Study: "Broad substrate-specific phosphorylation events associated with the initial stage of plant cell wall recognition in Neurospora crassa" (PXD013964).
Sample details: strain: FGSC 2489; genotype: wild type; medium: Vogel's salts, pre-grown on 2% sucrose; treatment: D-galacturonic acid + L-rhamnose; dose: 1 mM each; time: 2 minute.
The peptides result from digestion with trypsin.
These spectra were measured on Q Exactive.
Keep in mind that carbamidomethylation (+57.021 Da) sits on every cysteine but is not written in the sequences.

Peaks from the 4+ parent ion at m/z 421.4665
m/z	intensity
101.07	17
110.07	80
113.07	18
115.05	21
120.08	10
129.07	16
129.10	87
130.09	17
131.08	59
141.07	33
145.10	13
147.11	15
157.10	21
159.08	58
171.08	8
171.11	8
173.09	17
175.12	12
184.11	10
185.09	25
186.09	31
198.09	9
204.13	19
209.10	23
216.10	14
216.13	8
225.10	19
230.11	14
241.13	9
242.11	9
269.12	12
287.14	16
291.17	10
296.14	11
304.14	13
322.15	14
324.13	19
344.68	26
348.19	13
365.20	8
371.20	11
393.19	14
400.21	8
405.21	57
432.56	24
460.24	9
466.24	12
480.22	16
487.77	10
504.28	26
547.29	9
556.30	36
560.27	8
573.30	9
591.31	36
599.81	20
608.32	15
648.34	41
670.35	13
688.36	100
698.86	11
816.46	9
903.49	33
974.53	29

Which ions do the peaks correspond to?
y1 147.11, y2 204.13, y3 291.17, y4 348.19, y5 405.21, y6 504.28, y7 591.31, y8 688.36, y8^2 344.68, y9 816.46, y10 903.49, y11 974.53, y11^2 487.77, y12^2 556.30, y12^3 371.20, y13^2 599.81, y13^3 400.21, y14^2 648.34, y14^3 432.56, y15^2 698.86, y15^3 466.24, b2 159.08, b3 216.10, b4 287.14, y1-H2O 129.10, y1-NH3 130.09, y7-H2O 573.30, y8-H2O 670.35, y12-H2O^2 547.29, b2-H2O 141.07, b3-H2O 198.09, b4-H2O 269.12, a2 131.08, int(GA-CO) 101.07, int(GG) 115.05, int(GA) 129.07, int(AT-CO) 145.10, int(VG) 157.10, int(AT) 173.09, int(PS) 185.09, int(GGA) 186.09, int(HA) 209.10, int(SK) 216.13, int(SH) 225.10, int(GAT) 230.11, int(SHA) 296.14, int(PSH-H2O) 304.14, int(PSH) 322.15, int(PSHA) 393.19, int(PSHAS) 480.22, int(PSHASK) 608.32, immonium H 110.07

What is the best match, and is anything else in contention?
TGGATPSHASKPSVGGSGK - firm

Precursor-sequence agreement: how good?
theoretical_mz=421.4669; error=-0.9 ppm.

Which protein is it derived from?
Fimbrin (fim, Q7RVP7), residues 105 to 123.

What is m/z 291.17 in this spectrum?
m/z 291.17 corresponds to y3, i.e. the last 3 residues (SGK), charge 1+.

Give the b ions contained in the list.
b2, b3 and b4.